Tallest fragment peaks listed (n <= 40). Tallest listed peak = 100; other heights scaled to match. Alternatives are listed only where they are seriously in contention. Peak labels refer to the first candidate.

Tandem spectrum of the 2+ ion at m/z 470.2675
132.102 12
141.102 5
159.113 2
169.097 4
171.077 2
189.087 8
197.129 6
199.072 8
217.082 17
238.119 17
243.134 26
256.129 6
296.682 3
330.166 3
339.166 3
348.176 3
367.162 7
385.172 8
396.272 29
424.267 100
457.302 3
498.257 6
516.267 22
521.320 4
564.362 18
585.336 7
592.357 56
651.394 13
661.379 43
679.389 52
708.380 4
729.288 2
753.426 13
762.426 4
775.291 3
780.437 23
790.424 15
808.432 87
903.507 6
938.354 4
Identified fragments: 132.102 -> y_1 +L; 348.176 -> y_3 +SE; 516.267 -> y_5 +PA; 424.267 -> b_4; 521.320 -> b_5 +P; 592.357 -> b_6 +A; 296.682 -> b_6++; 679.389 -> b_7 +S; 808.432 -> b_8 +E; 243.134 -> y_2-H2O; 330.166 -> y_3-H2O; 498.257 -> y_5-H2O; 661.379 -> b_7-H2O; 790.424 -> b_8-H2O; 396.272 -> a_4; 564.362 -> a_6; 651.394 -> a_7; 780.437 -> a_8; 141.102 -> int(AP-CO); 169.097 -> int(AP); 189.087 -> int(SE-CO); 197.129 -> int(PV); 199.072 -> int(SE-H2O); 217.082 -> int(SE); 238.119 -> int(PAS-H2O); 256.129 -> int(PAS); 385.172 -> int(PASE)
Proposed peptide: RAPVPASEL (prob. 0.99)
Mods: none
Chemical formula: C41H70N12O13
Cleavages seen: 5 of 8
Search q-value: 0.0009
Protein's organism: Homo sapiens
Observed mass: 938.520 Da

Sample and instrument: Sample source (organism): Homo sapiens. Sample conditions: material: primary tumor tissue (colon); clinical group: colorectal adenocarcinoma; extract: HLA class I peptides (W6/32 immunoprecipitation). Digestion enzyme: none used. Spectra from Orbitrap Ascend.